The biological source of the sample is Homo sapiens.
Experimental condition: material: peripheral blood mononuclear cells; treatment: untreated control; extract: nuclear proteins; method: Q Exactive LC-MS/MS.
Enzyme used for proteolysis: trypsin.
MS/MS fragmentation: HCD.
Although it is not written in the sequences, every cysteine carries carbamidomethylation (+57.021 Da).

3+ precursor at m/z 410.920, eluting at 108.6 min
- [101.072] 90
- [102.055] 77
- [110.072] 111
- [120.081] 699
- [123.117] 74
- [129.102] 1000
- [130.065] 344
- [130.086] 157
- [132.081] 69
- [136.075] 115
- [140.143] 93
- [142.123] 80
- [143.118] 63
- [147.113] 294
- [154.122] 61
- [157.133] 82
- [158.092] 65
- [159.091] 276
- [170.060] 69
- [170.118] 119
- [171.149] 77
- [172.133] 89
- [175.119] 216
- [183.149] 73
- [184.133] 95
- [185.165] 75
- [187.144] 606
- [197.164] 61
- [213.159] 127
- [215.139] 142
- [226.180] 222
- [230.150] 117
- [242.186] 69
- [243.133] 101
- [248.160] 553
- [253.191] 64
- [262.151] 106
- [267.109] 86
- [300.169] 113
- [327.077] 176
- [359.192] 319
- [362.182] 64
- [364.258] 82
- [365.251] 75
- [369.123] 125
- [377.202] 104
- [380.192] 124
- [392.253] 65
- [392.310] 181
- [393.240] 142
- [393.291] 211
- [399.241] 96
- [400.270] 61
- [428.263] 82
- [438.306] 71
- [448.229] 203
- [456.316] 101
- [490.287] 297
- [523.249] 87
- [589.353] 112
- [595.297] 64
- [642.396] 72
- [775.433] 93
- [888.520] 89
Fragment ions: 129.102 is y1-H2O | 187.144 is a2 | 248.160 is y2 | 359.192 is y3-H2O | 490.287 is y4 | 147.113 is y1 | 159.091 is imm. W | 130.086 is y1-NH3 | 215.139 is b2 | 230.150 is y2-H2O | 589.353 is y5 | 377.202 is y3 | 456.316 is b4 | 399.241 is internal LWV | 775.433 is y6 | 888.520 is y7 | 428.263 is internal KLW | 102.055 is imm. E | 642.396 is b5 | 438.306 is b4-H2O
Putative peptide: TIKLWVLETK - 99%
PTMs: none
Formula: C59H99N13O15
Calculated mass: 1229.7384 Da
Intensity explained: 46%
Bond coverage: 8 of 9
Residues the ladder does not order: T1-I2